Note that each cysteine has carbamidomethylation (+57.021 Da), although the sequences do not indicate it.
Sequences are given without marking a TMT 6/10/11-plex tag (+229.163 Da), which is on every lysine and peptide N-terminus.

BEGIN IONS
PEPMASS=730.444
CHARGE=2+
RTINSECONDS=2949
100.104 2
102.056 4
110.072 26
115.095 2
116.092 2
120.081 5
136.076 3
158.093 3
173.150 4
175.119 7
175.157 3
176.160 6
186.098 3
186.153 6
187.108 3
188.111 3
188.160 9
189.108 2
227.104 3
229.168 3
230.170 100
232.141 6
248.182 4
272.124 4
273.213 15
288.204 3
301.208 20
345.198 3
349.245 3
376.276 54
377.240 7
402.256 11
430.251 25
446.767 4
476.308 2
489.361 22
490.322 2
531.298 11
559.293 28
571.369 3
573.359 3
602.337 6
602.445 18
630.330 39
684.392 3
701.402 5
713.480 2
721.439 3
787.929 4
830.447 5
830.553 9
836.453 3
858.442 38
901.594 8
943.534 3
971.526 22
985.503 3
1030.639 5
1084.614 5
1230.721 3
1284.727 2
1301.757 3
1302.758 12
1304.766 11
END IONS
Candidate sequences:
* AEEAVELLK, probability 0.99
Formula: C60[13C]8H116N12[15N]2O20; Theoretical neutral mass: 1458.8699 Da; Share of listed intensity explained: 71%; Bonds covered: 7 of 8; Source protein: tRNA-specific adenosine deaminase 2 (Adat2, Q6P6J0); Location: 160-168
Ion assignments: immonium E at 102.056 | cleaved tag at 230.170 | a1 at 273.213 | b1 at 301.208 | y1 at 376.276 | a2 at 402.256 | b2 at 430.251 | y2 at 489.361 | a3 at 531.298 | b3 at 559.293 | a4 at 602.337 | y3 at 602.445 | b4 at 630.330 | y4-H2O at 713.480 | parent-H2O++ at 721.439 | a6 at 830.447 | y5 at 830.553 | b6 at 858.442 | y6 at 901.594 | a7 at 943.534 | b7 at 971.526 | y7 at 1030.639 | b8 at 1084.614

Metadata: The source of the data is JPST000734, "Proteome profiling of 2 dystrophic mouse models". The sample material stems from Mus musculus. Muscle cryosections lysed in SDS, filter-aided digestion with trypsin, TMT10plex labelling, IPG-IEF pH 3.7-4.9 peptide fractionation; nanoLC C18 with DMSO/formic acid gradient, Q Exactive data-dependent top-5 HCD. Conditions of this sample: strain: C57BL/6 background; material: tibialis anterior muscle; health: mixed: healthy and Duchenne muscular dystrophy models; multiplexed genotypes: wild type, mdx, mdx52 (3 mice each); fraction: IEF fraction 32. For digestion, trypsin was used. MS2 spectra: HCD, acquired on Q Exactive.